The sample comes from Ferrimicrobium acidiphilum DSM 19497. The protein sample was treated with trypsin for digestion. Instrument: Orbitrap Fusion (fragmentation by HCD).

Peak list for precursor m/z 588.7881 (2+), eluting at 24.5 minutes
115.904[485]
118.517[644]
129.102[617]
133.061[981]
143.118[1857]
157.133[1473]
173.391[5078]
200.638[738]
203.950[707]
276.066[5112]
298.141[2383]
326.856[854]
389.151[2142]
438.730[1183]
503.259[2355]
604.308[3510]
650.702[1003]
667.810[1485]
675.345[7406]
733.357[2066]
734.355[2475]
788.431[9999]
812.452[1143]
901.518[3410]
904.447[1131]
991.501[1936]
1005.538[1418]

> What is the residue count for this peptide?
11 residues in total.

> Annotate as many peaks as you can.
503.259 y5; 604.308 y6 +T; 675.345 y7 +A; 788.431 y8 +L; 901.518 y9 +I; 276.066 b2 +DC[+57.0215]; 389.151 b3 +I

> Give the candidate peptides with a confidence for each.
DC[+57.0215]ILATGSSPR
Confidence: confident
Other contenders: none